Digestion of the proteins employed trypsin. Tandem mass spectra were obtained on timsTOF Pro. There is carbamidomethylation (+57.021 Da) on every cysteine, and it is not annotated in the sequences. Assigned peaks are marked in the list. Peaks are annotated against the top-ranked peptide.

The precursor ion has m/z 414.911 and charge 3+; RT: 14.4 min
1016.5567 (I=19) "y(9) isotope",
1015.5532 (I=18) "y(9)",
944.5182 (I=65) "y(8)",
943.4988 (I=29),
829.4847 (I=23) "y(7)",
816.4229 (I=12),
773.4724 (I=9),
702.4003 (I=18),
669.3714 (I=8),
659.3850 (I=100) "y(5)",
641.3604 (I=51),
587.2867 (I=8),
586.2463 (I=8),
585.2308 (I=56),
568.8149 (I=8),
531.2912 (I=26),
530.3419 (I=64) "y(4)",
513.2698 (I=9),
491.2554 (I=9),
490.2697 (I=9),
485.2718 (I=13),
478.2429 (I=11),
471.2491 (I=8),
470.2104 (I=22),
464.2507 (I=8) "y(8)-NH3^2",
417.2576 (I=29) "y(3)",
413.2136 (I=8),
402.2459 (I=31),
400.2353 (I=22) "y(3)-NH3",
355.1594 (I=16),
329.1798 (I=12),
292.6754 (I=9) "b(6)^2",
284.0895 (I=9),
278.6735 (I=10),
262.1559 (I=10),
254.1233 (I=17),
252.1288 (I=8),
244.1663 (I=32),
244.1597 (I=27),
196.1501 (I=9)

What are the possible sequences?
VKAN[Deamidated]GIELNRK
Estimated confidence: 99%

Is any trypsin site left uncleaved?
2, located after K2 and R10.

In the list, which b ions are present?
b6.

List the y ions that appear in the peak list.
y3, y4, y5, y7, y8 and y9.

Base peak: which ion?
m/z 659.3850 corresponds to y(5), i.e. the last 5 residues (ELNRK), charge 1+.